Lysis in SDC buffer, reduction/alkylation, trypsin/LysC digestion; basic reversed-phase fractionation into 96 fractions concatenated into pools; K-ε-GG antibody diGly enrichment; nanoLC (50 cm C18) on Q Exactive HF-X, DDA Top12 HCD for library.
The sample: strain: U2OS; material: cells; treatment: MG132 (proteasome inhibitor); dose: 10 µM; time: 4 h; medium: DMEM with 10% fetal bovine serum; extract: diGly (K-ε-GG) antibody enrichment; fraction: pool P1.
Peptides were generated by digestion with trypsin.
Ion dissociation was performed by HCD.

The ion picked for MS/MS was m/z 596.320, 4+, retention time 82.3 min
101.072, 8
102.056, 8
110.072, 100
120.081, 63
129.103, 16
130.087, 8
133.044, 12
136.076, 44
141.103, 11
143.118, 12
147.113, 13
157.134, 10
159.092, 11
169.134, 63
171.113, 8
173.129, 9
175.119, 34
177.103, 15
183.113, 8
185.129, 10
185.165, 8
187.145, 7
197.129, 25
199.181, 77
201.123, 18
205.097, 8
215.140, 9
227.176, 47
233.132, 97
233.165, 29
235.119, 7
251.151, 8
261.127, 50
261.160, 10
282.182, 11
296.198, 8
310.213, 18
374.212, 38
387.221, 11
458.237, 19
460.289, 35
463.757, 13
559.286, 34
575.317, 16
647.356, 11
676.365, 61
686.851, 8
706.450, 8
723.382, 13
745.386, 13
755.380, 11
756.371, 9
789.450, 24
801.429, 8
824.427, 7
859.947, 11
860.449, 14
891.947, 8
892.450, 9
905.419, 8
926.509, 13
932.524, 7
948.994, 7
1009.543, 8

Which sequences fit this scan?
M(ox)LLIIATTHADIM(ox)HLTDSVVR
Confidence: 99%

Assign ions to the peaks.
110.072: H immonium, 175.119: y1, 197.129: b2-CH4SO, 233.132: a2, 261.127: b2, 310.213: b3-CH4SO, 374.212: b3, 458.237: y12 3+, 460.289: y4, 463.757: y8 2+, 575.317: y5, 676.365: y6, 686.851: y12 2+, 723.382: y13-CH4SO 2+, 755.380: y13 2+, 789.450: y7, 859.947: y16-CH4SO 2+, 860.449: y16-CH4SO 2+ isotope, 891.947: y16 2+, 892.450: y16 2+ isotope, 926.509: y8, 1009.543: y9-CH4SO

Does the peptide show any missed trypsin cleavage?
Missed sites: 0.

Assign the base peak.
m/z 110.072 represents H immonium, namely the immonium ion of histidine.